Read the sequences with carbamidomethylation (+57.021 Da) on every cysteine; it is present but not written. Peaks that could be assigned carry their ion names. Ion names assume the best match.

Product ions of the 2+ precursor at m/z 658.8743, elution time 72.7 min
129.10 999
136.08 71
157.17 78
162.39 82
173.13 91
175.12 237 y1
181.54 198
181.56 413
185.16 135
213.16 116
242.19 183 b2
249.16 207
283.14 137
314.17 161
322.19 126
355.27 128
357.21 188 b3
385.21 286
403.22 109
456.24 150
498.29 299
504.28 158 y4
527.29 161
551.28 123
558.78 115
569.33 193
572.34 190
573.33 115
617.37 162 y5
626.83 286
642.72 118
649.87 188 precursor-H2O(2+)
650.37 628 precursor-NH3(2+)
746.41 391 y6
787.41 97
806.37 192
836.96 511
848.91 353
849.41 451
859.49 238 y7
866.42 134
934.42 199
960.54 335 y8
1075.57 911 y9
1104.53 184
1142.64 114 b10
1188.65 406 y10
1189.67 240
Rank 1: KIDTIEIITDR [99%]
PTMs: none | Formula: C57H101N15O20 | Matched intensity: 36% | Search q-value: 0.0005 | Source protein: Heterogeneous nuclear ribonucleoproteins A2/B1 (Hnrnpa2b1, O88569) | Location: 137-147 | Taxon: Mus musculus | Measured neutral mass: 1315.734 Da | Termini: one end was not made by the enzyme

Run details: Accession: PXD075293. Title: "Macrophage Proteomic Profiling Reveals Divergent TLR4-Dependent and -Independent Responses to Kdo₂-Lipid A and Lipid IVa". Sample source (organism): Mus musculus. Urea lysis, TCEP reduction, iodoacetamide alkylation, overnight trypsin digestion, C18 ZipTip desalting; nano-LC C18 50 cm column, 190 min gradient, Orbitrap Fusion Eclipse, positive mode, data-dependent HCD, label-free. Conditions of this sample: strain: immortalized bone-marrow-derived macrophages (iBMDM); material: cells; genotype: AOAH knockout; treatment: Pam3CSK4 priming then transfected Kdo2-lipid A (double stimulation); time: 6 h priming then 24 h transfection. Proteins were cut into peptides with trypsin. These are HCD spectra.